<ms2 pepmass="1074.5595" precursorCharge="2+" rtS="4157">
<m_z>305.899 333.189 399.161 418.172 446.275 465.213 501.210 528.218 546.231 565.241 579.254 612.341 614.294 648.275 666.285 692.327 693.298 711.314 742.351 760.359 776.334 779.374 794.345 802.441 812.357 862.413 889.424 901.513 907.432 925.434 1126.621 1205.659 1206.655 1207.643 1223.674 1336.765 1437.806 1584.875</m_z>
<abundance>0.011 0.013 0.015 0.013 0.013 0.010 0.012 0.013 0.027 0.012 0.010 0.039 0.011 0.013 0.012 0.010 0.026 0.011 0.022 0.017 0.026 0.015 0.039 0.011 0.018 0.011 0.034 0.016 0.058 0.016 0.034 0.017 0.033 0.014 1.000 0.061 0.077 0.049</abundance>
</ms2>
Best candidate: GASGGSFFTIPPQVQVEIASR, probability 0.90
Calculated monoisotopic mass: 2147.1011 Da
Precursor mass error: +1.5 ppm
Bonds covered: 9 of 20
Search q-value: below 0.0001
Peak annotations: 333.189 = y3 +ASR, 446.275 = y4 +I, 802.441 = y7 +QVE, 901.513 = y8 +V, 1126.621 = y10 +PQ, 1223.674 = y11 +P, 612.341 = y11²⁺, 1336.765 = y12 +I, 1437.806 = y13 +T, 1584.875 = y14 +F, 711.314 = b8, 812.357 = b9 +T, 925.434 = b10 +I, 1205.659 = y11-H2O, 1206.655 = y11-NH3, 399.161 = b6-H2O, 546.231 = b7-H2O, 693.298 = b8-H2O, 794.345 = b9-H2O, 907.432 = b10-H2O

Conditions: This one is from Maribacter sp. MAR_2009_72. Sample details: strain: MAR_2009_72 (DSM 29384); material: cells; medium: HaHa_100V with 0.3 g/L casamino acids; treatment: galactose; dose: 2 g/L; time: harvest at OD600 0.25. Proteins were cut into peptides with trypsin. Instrument: Q Exactive HF, HCD.